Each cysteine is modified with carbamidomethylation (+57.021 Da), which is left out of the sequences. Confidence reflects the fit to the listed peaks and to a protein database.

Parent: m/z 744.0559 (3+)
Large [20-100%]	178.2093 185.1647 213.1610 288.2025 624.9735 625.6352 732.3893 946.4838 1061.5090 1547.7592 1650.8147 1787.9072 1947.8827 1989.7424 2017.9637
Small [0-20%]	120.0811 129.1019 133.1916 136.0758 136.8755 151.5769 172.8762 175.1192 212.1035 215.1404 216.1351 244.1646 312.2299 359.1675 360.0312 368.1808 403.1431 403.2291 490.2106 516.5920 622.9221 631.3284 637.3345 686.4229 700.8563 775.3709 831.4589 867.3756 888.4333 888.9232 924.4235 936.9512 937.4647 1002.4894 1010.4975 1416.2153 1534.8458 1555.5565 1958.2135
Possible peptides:
  VLVMHGGLFSKDDVTLDDIR | 0.99
Elemental formula: C98H160N26O31S
Calculated mass: 2229.1464 Da
Share of listed intensity explained: 48%
Bonds covered: 11 of 19
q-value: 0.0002
Order not shown by the fragments: V1-L2, G6-K11, T15-D17
Identified fragments:
120.0811 → Imm-F
175.1192 → y1
185.1647 → a2
213.1610 → b2
215.1404 → internal TL
216.1351 → internal SK
288.2025 → y2
312.2299 → b3
403.2291 → y3
732.3893 → y6
831.4589 → y7
946.4838 → y8
1061.5090 → y9
1650.8147 → y15
1787.9072 → y16

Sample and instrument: The study covers Spodoptera frugiperda and Trichoplusia ni. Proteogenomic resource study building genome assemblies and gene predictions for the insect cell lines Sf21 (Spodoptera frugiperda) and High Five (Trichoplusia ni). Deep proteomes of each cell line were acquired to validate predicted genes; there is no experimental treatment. Experimental condition: strain: High Five; material: cells; extract: tryptic peptides, high pH reversed-phase prefractionated; method: MaxQuant Andromeda peak list, HCD FTMS. Peptides were produced with trypsin as the protease. Fragment peaks have been charge-reduced to 1+ wherever their charge could be determined.